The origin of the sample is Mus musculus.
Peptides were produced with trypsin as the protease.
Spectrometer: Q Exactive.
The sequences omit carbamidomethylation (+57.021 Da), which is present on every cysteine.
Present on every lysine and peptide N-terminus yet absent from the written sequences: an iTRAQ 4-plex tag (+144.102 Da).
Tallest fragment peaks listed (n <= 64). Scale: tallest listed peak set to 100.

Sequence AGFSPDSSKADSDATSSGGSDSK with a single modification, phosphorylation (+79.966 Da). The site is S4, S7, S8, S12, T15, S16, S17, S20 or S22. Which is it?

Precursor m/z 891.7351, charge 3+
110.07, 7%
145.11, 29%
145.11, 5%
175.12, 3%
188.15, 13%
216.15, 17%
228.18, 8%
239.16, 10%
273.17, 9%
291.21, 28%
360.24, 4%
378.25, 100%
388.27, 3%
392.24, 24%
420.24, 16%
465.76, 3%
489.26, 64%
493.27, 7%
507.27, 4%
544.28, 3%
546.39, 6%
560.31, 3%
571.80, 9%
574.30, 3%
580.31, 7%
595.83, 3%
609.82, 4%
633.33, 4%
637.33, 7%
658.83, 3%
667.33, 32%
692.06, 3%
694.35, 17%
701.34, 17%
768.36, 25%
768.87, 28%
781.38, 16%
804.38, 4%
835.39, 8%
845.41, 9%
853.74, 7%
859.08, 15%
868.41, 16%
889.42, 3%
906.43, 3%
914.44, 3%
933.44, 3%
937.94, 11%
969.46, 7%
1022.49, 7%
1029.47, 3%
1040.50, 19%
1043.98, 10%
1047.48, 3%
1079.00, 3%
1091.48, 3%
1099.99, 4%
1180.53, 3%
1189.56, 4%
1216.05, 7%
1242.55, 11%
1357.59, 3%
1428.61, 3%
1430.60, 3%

Fits S4, not S7: y17^2+ at 937.94 and y19^2+ at 1043.98. y17^2+ at 937.94 and y19^2+ at 1043.98 will fit S4 but will not fit S8. Fits S4, not S12: y17^2+ at 937.94, y19^2+ at 1043.98 and y12 at 1242.55. The site is S4, that is, AGFS(+79.97)PDSSKADSDATSSGGSDSK.

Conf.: 0.99
Ion assignments: 378.25 is y2; 489.26 is b4-H3PO4; 667.33 is b11-H3PO4^2+; 145.11 is intact tag; 291.21 is y1; 768.87 is b13-H3PO4^2+ M+1; 768.36 is b13-H3PO4^2+; 392.24 is a3; 1040.50 is y10; 216.15 is b1; 701.34 is b6-H3PO4; 694.35 is y6; 420.24 is b3; 868.41 is y8; 781.38 is y7; 859.08 is parent-H3PO4^3+; 188.15 is a1; 937.94 is y17^2+; 1242.55 is y12; 1043.98 is y19^2+; 273.17 is b2; 580.31 is y4; 637.33 is y5; 969.46 is y9; 1022.49 is y10-H2O; 493.27 is y3; 609.82 is b10-H3PO4^2+; 360.24 is y2-H2O; 1180.53 is y22-H3PO4^2+; 1428.61 is y14; 1357.59 is y13; 574.30 is b9-H3PO4^2+